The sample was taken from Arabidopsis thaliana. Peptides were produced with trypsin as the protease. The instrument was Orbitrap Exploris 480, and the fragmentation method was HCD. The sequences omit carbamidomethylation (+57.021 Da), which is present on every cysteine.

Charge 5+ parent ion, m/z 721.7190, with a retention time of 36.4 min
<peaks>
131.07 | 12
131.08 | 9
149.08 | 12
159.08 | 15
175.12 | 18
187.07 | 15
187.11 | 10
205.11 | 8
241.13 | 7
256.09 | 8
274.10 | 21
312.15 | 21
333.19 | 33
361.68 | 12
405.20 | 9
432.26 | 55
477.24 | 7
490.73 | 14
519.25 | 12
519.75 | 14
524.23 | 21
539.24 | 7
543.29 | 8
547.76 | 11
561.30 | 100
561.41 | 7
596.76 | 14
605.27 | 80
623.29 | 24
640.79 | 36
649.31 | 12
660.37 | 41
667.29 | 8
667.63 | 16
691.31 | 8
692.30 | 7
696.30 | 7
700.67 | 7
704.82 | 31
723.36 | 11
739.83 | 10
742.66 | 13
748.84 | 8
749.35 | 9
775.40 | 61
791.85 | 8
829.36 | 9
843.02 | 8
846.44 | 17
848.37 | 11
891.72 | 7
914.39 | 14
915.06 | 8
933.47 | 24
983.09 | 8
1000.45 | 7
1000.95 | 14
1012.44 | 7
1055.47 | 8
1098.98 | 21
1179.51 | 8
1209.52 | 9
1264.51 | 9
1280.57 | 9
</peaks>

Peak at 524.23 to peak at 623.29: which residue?
Here the gap is 99.06, a match for valine (V) with its residue mass of 99.07.

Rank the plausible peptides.
  RDDHVVSGNGGDAQSSCTRPEMEGESADVEVSAR, probability 0.99

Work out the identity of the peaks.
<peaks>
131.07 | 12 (n/a)
131.08 | 9 (internal SA-CO)
149.08 | 12 (n/a)
159.08 | 15 (internal SA)
175.12 | 18 (y1+)
187.07 | 15 (internal DA)
187.11 | 10 (internal VS)
205.11 | 8 (n/a)
241.13 | 7 (n/a)
256.09 | 8 (internal GES-H2O)
274.10 | 21 (internal GES)
312.15 | 21 (b5++)
333.19 | 33 (y3+)
361.68 | 12 (b6++)
405.20 | 9 (b7++)
432.26 | 55 (y4+)
477.24 | 7 (n/a)
490.73 | 14 (b9++)
519.25 | 12 (b10++)
519.75 | 14 (n/a)
524.23 | 21 (b4+)
539.24 | 7 (b11-NH3++)
543.29 | 8 (y5-H2O+)
547.76 | 11 (b11++)
561.30 | 100 (y5+)
561.41 | 7 (n/a)
596.76 | 14 (b12-NH3++)
605.27 | 80 (b12++)
623.29 | 24 (b5+)
640.79 | 36 (b13++)
649.31 | 12 (n/a)
660.37 | 41 (y6+)
667.29 | 8 (b19+++)
667.63 | 16 (b19+++ M+1)
691.31 | 8 (n/a)
692.30 | 7 (n/a)
696.30 | 7 (b14-NH3++)
700.67 | 7 (n/a)
704.82 | 31 (b14++)
723.36 | 11 (n/a)
739.83 | 10 (b15-NH3++)
742.66 | 13 (b21+++)
748.84 | 8 (n/a)
749.35 | 9 (n/a)
775.40 | 61 (y7+)
791.85 | 8 (b16++)
829.36 | 9 (b23+++)
843.02 | 8 (n/a)
846.44 | 17 (y8+)
848.37 | 11 (b24+++)
891.72 | 7 (n/a)
914.39 | 14 (n/a)
915.06 | 8 (n/a)
933.47 | 24 (y9+)
983.09 | 8 (n/a)
1000.45 | 7 (b19++)
1000.95 | 14 (b19++ M+1)
1012.44 | 7 (n/a)
1055.47 | 8 (y19++)
1098.98 | 21 (y20++)
1179.51 | 8 (n/a)
1209.52 | 9 (b12+)
1264.51 | 9 (n/a)
1280.57 | 9 (b13+)
</peaks>

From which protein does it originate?
Two-component response regulator-like APRR5 (APRR5, Q6LA42), residues 203 to 236.

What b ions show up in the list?
b4, b5, b6, b7, b9, b10, b11, b12, b13, b14, b16, b19, b21, b23 and b24.

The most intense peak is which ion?
The peak at m/z 561.30 is y5+: the last 5 residues (EVSAR), charge 1+.

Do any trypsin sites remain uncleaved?
The number of missed sites is 1: after R1.